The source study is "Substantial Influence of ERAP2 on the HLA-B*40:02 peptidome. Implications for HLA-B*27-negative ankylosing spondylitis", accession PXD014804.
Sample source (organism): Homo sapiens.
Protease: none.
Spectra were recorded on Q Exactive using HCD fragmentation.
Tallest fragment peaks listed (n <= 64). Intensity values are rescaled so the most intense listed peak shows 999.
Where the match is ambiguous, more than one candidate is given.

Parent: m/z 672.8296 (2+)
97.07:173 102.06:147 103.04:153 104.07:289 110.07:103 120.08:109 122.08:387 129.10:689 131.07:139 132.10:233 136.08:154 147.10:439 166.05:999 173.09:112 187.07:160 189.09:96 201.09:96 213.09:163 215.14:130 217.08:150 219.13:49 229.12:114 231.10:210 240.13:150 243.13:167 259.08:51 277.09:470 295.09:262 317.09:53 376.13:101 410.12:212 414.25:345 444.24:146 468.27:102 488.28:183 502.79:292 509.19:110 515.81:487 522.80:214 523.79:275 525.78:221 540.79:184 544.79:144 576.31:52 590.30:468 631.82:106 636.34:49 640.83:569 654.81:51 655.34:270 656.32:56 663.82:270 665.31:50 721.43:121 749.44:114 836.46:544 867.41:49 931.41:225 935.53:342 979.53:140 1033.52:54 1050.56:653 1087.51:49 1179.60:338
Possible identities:
- KERPPLDVDEM[Oxidation] (near certain, 99%)
Theoretical neutral mass: 1343.6391 Da
Precursor error: +4.1 ppm
Share of listed intensity explained: 50%
Bonds covered: 7 of 10
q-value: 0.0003
Taxon: Homo sapiens
Precursor neutral mass: 1343.645 Da
Assignments: y1 166.05, b9 1050.56, prec-CH4SO 2+ 640.83, b7 836.46, y2-H2O 277.09, b10 2+ 590.30, b3 414.25, b8 935.53, b10 1179.60, prec-H2O 2+ 663.82, y2 295.09, y8 931.41, b9 2+ 525.78, y3 410.12, y2-CH4SO 231.10, b2-H2O 240.13, Imm-E 102.06, b6 721.43, internal-LD 229.12, y4 509.19, b8 2+ 468.27, b9-NH3 1033.52, y8-CH4SO 867.41, y9 1087.51